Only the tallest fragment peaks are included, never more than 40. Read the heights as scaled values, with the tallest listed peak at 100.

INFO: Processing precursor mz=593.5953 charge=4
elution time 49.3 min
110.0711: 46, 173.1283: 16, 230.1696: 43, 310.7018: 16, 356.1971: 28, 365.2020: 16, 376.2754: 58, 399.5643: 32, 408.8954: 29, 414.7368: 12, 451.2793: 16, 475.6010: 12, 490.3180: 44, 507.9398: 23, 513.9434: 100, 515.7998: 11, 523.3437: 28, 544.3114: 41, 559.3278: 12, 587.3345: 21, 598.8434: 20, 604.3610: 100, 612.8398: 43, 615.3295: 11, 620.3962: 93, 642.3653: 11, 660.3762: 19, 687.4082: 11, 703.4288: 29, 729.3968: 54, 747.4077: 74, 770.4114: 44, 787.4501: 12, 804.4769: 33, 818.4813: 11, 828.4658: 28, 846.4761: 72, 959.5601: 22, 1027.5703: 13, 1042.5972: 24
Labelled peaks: 513.9434 is b10³⁺ | 620.3962 is y3 | 376.2754 is y1 | 110.0711 is imm. H | 770.4114 is b10²⁺ | 612.8398 is b7²⁺ | 230.1696 is intact tag | 544.3114 is b6²⁺ | 408.8954 is b7³⁺ | 523.3437 is y2 | 660.3762 is b8-H2O²⁺ | 451.2793 is b4²⁺ | 310.7018 is y3²⁺ | 475.6010 is b9³⁺ | 515.7998 is b5²⁺
Sequence: [TMT6plex]-K[TMT6plex]AQDEGHLSDIVPFK[TMT6plex]
P(correct): 99%
Matched intensity: 45% | From protein: Trifunctional enzyme subunit beta, mitochondrial (Hadhb, Q99JY0) | Location: 255-269 | Species: Mus musculus | Precursor neutral mass: 2370.352 Da

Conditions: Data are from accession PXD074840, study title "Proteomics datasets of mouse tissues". Biological source: Mus musculus. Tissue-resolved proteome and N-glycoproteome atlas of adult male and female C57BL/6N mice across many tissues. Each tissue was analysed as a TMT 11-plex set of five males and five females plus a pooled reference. Experimental condition: strain: C57BL/6N; sex: male and female mixed in TMT set. Digestion protease: trypsin. Fragmentation by HCD; spectra measured on Orbitrap Exploris 240.